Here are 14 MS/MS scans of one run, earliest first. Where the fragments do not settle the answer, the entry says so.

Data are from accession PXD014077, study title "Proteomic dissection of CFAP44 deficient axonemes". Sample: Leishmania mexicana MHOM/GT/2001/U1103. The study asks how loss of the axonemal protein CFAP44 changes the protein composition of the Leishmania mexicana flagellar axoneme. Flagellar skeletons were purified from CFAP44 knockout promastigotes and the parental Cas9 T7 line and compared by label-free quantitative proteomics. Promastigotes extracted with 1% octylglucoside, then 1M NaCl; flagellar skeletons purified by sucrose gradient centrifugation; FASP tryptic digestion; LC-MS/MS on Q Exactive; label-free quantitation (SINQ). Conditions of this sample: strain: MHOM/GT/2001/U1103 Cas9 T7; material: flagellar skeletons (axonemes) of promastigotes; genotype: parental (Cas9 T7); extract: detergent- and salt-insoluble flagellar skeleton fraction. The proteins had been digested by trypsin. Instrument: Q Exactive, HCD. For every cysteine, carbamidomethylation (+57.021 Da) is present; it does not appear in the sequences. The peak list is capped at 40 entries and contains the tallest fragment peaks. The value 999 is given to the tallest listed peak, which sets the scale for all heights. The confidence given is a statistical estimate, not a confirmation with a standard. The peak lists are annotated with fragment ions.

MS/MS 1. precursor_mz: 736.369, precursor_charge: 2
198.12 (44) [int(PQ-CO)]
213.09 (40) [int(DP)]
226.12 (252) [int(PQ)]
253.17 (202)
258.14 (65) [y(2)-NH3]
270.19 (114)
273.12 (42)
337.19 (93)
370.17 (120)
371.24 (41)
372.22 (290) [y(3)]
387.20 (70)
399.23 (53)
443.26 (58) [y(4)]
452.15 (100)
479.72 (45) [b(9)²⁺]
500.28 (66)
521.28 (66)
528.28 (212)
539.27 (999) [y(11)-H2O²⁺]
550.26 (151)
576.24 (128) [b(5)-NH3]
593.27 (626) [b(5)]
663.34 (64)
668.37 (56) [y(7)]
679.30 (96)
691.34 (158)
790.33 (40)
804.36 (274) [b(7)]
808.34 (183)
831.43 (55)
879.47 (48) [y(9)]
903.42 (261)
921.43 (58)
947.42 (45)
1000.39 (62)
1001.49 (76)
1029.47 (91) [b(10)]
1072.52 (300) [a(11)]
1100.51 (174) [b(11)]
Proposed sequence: RGYTDPNPGAAPQK (90%)
Share of listed intensity explained: 59% | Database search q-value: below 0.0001 | Measured neutral mass: 1470.723 Da

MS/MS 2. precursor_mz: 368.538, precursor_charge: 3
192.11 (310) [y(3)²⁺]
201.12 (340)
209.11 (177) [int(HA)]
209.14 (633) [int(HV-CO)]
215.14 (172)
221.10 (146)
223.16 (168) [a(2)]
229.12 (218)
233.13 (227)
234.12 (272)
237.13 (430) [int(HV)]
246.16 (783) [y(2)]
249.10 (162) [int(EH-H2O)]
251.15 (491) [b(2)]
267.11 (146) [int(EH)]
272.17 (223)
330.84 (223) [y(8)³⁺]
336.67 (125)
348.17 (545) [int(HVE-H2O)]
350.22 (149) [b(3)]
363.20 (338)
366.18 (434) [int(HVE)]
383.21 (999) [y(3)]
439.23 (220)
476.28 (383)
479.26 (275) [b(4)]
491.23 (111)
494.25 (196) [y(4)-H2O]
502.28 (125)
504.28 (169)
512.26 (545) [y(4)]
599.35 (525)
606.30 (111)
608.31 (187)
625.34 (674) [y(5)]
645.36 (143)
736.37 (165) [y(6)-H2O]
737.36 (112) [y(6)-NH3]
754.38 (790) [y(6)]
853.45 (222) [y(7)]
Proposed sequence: IHVELEHAR (99%)
Share of listed intensity explained: 68% | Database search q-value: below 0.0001 | Measured neutral mass: 1102.592 Da

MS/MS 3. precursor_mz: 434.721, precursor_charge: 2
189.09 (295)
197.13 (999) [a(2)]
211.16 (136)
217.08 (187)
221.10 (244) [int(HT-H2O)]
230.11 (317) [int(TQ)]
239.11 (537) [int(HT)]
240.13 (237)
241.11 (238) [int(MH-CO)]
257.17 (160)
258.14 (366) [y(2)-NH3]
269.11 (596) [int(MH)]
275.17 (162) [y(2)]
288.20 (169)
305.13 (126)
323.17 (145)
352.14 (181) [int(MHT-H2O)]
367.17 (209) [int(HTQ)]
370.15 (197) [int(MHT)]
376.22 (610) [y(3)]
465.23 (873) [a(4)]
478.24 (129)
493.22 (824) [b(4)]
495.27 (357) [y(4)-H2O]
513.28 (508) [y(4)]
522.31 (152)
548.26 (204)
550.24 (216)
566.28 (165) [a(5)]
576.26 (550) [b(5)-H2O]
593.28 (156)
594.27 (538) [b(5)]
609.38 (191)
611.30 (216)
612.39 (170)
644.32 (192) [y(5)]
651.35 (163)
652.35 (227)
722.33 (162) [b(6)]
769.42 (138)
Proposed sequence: (pyro)-QLMHTQK (99%)
Share of listed intensity explained: 72% | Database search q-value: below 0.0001 | Measured neutral mass: 867.427 Da

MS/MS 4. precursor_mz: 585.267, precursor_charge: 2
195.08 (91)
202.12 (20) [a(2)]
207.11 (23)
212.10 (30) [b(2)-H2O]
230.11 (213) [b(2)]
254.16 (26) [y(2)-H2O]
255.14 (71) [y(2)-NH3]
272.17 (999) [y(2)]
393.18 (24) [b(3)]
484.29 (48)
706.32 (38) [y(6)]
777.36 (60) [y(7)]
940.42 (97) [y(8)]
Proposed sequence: TQYASTMDPR (90%)
Share of listed intensity explained: 91% | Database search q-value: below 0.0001 | Measured neutral mass: 1168.519 Da

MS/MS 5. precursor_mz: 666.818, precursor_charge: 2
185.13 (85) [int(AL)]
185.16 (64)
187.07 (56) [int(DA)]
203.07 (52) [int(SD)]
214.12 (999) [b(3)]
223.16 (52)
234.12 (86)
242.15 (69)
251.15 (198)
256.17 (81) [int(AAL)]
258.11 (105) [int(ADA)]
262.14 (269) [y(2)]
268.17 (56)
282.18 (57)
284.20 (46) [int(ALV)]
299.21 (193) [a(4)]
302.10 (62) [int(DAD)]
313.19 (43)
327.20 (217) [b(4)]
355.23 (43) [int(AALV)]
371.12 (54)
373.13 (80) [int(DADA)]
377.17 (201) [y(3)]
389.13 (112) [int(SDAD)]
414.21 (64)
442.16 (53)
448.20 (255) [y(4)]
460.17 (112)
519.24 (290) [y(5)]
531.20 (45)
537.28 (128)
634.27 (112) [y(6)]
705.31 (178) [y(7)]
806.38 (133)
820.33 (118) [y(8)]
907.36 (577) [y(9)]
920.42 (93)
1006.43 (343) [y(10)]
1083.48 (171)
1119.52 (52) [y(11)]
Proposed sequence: AAALVSDADAADDK (99%)
Share of listed intensity explained: 75% | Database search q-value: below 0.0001 | Measured neutral mass: 1331.621 Da

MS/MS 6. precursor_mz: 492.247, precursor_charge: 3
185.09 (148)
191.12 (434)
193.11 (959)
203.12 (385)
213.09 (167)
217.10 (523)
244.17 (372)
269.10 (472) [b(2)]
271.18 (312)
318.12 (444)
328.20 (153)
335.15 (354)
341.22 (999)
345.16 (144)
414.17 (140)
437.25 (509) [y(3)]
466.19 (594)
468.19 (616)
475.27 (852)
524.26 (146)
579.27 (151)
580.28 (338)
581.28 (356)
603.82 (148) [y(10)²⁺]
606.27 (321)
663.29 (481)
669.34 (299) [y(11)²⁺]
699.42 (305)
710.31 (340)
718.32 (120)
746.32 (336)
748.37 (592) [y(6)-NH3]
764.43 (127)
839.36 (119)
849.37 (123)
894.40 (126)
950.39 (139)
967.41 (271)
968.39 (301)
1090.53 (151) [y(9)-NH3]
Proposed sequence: HMVDNIGRDYVR (90%)
Share of listed intensity explained: 16% | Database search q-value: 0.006 | Measured neutral mass: 1473.719 Da

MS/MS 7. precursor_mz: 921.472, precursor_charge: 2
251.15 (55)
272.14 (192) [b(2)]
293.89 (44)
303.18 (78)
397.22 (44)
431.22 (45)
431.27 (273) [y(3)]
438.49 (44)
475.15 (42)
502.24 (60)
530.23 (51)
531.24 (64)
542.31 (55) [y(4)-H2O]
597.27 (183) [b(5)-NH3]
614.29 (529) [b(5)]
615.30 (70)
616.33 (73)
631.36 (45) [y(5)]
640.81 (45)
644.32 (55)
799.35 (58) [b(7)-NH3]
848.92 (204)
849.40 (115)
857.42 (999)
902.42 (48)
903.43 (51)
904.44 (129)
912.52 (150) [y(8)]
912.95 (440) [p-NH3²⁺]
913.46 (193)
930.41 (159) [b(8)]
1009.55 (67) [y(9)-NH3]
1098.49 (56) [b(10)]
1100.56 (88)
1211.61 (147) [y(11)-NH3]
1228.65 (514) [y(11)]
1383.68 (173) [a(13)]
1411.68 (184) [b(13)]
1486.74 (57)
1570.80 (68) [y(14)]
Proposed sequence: RDLNDAMNPALAEQRK (90%)
Share of listed intensity explained: 55% | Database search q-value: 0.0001 | Measured neutral mass: 1840.929 Da

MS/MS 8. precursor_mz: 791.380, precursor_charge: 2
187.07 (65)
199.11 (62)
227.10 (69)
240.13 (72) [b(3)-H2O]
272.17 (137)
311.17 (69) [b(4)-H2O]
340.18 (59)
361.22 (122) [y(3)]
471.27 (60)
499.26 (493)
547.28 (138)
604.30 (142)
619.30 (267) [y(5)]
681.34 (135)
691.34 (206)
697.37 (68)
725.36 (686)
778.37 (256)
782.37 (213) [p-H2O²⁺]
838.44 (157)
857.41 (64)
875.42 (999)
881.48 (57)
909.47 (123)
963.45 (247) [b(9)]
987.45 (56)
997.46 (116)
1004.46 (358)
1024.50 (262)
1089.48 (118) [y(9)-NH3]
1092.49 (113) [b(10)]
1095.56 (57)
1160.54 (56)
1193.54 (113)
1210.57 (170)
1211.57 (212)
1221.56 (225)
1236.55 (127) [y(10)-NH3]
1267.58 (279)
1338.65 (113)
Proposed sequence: GLSAFSREDEEVSR (60%); else anything else (40%)
Measured neutral mass: 1580.745 Da
Likely interfering peptide: ARAAEPELADADGVEPSSGPTSSR, 3+, precursor 790.71. Ions: b(5) = 499.26, y(5) = 547.28, y(6) = 604.30, y(7) = 691.34, b(7) = 725.36, y(8) = 778.37, b(8) = 838.44, y(9) = 875.42, b(9) = 909.47, y(10) = 1004.46, b(10) = 1024.50, b(12) = 1210.57, b(13) = 1267.58

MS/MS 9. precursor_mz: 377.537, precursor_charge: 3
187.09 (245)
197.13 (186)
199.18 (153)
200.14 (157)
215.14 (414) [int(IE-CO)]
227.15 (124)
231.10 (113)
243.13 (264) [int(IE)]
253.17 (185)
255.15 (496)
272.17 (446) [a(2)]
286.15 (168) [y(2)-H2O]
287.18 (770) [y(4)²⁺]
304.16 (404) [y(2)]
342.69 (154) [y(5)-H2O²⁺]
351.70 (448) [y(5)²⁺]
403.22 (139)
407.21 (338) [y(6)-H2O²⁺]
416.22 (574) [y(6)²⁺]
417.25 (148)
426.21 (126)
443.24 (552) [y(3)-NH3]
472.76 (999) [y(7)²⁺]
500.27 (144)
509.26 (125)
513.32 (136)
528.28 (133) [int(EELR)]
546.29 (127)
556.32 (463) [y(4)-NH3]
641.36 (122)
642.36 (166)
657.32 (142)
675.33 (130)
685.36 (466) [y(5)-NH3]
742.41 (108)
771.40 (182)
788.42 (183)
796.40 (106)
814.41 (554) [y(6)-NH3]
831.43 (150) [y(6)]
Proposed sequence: WIEELRER (99%)
Share of listed intensity explained: 66% | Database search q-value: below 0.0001 | Measured neutral mass: 1129.589 Da

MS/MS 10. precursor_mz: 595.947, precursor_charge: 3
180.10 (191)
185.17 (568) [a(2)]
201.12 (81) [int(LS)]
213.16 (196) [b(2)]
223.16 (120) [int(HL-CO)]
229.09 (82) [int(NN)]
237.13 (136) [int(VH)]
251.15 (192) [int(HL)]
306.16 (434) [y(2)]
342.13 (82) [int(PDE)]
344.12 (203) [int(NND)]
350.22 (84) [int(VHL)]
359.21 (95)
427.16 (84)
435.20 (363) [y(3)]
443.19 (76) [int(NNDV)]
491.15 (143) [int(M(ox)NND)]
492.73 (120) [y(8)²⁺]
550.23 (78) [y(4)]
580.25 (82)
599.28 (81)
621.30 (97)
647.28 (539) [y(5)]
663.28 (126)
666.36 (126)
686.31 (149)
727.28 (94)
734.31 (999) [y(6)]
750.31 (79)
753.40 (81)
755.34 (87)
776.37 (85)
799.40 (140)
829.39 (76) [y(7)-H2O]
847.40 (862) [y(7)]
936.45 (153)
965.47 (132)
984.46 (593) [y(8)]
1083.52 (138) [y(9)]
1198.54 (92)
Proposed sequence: VLM(ox)NNDVHLSPDEMR (99%)
Share of listed intensity explained: 76% | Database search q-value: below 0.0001 | Measured neutral mass: 1784.819 Da

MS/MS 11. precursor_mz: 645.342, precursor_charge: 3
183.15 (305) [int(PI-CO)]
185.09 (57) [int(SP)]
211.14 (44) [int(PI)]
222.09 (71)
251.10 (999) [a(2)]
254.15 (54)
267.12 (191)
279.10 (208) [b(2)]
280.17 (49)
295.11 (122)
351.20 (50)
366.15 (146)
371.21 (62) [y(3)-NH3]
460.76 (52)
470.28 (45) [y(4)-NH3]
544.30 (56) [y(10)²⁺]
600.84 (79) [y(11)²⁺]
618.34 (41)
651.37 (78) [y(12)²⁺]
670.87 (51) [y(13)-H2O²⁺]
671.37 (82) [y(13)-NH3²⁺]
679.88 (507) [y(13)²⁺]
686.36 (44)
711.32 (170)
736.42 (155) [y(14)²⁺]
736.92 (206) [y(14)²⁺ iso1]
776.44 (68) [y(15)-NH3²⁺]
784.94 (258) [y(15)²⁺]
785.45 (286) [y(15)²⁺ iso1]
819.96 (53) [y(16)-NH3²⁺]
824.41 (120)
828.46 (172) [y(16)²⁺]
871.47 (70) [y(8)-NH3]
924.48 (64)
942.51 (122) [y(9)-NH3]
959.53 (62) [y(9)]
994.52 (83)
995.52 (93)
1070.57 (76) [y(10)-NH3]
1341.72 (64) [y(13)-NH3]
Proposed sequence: DYSPIGTLQANSSIVGRR (90%)
Share of listed intensity explained: 76% | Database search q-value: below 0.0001 | Measured neutral mass: 1933.004 Da

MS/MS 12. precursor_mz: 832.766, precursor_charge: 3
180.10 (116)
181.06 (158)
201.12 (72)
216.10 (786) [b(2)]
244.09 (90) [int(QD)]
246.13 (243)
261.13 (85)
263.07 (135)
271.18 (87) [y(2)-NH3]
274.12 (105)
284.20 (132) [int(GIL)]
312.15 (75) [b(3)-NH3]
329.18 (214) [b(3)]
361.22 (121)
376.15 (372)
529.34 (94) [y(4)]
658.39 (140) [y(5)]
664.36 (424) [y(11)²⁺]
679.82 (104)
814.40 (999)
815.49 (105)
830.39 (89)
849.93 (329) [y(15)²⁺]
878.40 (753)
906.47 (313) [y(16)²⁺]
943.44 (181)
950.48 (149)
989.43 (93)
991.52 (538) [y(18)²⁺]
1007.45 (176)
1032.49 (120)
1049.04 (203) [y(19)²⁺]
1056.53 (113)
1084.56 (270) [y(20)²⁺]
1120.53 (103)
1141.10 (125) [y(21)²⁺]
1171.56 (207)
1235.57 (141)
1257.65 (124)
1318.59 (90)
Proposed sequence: SQIADGILGAQDQGARQEEQILR (90%)
Share of listed intensity explained: 44% | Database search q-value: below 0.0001 | Measured neutral mass: 2495.276 Da

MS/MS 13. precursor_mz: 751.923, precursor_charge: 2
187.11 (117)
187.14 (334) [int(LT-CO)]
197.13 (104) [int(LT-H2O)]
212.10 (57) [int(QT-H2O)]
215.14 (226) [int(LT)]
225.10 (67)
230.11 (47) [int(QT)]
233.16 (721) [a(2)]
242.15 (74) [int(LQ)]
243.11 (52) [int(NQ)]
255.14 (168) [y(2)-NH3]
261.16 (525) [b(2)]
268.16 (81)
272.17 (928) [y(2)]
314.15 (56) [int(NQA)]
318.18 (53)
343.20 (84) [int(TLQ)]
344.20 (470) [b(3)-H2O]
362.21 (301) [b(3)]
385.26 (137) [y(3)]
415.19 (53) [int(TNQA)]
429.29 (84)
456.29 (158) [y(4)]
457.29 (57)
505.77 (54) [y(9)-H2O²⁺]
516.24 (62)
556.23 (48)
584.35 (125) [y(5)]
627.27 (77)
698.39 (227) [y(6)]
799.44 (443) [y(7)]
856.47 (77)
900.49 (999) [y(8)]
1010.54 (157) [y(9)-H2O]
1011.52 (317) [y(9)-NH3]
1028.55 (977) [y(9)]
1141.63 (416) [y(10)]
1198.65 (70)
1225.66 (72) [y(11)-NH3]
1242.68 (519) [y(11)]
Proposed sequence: FLTLQTTNQAIPR (99%)
Share of listed intensity explained: 92% | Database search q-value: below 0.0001 | Measured neutral mass: 1501.831 Da

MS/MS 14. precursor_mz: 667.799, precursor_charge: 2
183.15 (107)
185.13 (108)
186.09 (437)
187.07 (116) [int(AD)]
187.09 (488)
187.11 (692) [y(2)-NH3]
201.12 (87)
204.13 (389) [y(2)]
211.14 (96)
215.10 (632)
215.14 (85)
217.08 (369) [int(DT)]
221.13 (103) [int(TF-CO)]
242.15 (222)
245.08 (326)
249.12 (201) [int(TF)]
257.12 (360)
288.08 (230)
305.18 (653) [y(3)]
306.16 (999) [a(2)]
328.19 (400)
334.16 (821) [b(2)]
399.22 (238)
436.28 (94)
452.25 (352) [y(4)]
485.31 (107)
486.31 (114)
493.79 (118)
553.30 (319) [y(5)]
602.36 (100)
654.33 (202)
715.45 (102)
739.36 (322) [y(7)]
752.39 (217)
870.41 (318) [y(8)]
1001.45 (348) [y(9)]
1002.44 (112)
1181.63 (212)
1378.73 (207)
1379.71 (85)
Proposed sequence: FWMMADTFTGK (99%)
Share of listed intensity explained: 52% | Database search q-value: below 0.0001 | Measured neutral mass: 1333.583 Da